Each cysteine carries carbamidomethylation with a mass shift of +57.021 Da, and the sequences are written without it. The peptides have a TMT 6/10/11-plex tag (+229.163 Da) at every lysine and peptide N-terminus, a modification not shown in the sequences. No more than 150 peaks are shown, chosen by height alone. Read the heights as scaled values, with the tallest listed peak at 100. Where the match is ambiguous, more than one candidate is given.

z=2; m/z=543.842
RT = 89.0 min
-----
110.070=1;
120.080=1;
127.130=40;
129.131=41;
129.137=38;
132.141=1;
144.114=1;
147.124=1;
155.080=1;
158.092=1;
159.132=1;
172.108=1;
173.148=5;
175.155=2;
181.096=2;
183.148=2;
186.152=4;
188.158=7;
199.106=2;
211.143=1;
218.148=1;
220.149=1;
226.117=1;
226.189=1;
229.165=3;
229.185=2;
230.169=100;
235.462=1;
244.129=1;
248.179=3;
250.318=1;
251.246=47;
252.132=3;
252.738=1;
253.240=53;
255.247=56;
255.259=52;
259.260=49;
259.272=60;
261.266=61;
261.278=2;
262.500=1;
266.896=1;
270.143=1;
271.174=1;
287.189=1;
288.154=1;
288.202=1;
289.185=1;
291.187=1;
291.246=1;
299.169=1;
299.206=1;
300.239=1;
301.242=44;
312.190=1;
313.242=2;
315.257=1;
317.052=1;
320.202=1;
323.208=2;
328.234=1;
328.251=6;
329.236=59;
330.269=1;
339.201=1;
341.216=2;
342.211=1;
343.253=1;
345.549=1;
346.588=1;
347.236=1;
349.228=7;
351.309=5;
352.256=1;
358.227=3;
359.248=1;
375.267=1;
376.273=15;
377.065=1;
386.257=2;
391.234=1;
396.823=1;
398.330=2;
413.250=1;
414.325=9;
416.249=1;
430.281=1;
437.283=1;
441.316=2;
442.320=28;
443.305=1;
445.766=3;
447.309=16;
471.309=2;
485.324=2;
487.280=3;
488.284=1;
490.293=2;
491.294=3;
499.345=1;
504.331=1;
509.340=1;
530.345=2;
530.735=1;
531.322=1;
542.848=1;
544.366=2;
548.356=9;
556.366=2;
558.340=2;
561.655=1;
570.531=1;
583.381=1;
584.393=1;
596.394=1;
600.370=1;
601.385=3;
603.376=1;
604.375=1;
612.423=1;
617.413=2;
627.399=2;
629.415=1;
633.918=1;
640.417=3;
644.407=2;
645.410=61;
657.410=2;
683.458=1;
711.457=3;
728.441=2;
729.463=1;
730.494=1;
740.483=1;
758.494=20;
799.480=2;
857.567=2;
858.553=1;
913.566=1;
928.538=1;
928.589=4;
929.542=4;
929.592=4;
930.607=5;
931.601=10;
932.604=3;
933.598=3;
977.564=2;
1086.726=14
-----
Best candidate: VGVATAALR
Reliability: high, 90%
Mods: only the fixed ones
Calculated monoisotopic mass: 1085.6760 Da
Bond coverage: 7 of 8
Neutral mass: 1085.669 Da
Residues whose order the peaks leave open: L8-R9
Peak labels:
  127.130 reporter ion
  129.131 reporter ion
  129.137 reporter ion
  158.092 y1-NH3
  230.169 tag ion
  271.174 y2-NH3
  288.202 y2
  301.242 a1
  329.236 b1
  342.211 y3-NH3
  386.257 b2
  413.250 y4-NH3
  485.324 b3
  531.322 y5
  556.366 b4
  629.415 a5
  657.410 b5
  728.441 b6
  799.480 b7

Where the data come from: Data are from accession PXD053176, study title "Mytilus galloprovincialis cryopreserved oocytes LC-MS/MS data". Organism: Mytilus galloprovincialis. The protease used was trypsin. Measurements were performed with LTQ Orbitrap Elite as the instrument.